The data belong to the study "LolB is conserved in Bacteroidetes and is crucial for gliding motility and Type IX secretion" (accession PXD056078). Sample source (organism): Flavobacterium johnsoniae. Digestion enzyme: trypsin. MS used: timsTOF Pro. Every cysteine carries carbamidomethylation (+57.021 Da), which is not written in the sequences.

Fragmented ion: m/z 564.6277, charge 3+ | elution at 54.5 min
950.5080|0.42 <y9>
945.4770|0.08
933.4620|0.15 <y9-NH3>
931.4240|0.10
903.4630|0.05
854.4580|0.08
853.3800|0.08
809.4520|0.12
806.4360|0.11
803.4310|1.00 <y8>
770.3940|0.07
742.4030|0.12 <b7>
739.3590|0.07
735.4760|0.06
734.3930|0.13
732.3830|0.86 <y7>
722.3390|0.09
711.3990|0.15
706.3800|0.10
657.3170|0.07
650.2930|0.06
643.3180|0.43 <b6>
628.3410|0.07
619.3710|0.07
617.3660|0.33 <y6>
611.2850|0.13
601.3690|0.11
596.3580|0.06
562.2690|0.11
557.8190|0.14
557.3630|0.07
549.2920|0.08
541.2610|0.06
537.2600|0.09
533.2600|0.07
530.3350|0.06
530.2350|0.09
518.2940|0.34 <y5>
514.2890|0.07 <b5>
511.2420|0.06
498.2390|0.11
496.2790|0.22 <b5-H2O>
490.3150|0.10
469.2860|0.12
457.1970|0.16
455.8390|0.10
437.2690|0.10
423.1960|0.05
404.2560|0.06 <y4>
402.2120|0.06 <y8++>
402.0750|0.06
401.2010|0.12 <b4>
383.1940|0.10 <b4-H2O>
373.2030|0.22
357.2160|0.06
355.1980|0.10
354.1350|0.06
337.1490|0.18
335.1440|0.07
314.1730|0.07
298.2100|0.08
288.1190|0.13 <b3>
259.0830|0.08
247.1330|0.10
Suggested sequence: ESALLEVFADVNGVTK
Conf.: very likely
Elemental formula: C75H122N18O26
Mass error: -9.7 ppm
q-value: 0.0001
Organism: Flavobacterium johnsoniae
Stretches of unproven order: E1-A3, G13-K16